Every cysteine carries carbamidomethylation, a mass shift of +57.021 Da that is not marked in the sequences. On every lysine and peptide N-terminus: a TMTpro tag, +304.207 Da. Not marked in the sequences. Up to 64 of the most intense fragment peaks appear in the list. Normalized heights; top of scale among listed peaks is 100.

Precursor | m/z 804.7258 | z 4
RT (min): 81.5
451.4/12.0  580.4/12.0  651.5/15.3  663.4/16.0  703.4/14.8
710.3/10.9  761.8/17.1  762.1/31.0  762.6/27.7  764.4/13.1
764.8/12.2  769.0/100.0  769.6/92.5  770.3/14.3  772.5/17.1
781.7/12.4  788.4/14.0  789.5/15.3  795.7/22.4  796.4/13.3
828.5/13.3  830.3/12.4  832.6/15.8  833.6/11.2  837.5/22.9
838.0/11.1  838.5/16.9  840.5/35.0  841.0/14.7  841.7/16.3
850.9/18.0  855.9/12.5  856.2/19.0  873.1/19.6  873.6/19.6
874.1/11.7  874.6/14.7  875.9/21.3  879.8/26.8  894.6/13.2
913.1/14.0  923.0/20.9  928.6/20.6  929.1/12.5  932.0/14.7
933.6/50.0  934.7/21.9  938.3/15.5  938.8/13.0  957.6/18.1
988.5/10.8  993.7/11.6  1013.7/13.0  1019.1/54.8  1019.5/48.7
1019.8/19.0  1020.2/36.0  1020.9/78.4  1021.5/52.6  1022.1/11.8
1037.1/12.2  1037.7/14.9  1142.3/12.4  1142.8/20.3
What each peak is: 451.4 [y1 +K] | 580.4 [y2 +E] | 651.5 [y3 +A] | 764.4 [y4 +L] | 769.0 [y8++] | 873.1 [y10++ +AH] | 993.7 [y12++ +IQ] | 1037.1 [y13++ +S] | 1142.3 [y15++ +PL] | 762.1 [y15+++] | 703.4 [b4] | 832.6 [b5 +E] | 933.6 [b6 +T] | 840.5 [b13++] | 934.7 [b6 13C]
Ranking:
* VLSVETPLSIQAHPNKELAEK, 99%
Theoretical neutral mass: 3214.8747 Da
Bond coverage: 11 of 20
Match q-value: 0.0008
From protein: Mannose-6-phosphate isomerase (MPI, G7MYC5)
Protein positions: 100-120
Species: Macaca mulatta
Order not fixed by the main ion series: V1-V4, P7-L8, I10-Q11, A12-H13, P14-E17

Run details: The sample is from Macaca mulatta. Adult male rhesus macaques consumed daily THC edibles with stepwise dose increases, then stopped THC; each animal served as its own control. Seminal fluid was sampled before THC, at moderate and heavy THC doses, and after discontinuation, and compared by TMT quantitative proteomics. Conditions of this sample: run type: fraction series; material: seminal fluid; mixed conditions: pre-THC, moderate THC, heavy THC and post-discontinuation samples plus pooled reference. Enzyme: trypsin. Spectrometer: Orbitrap Fusion. Fragment m/z values are accurate only to about 0.5.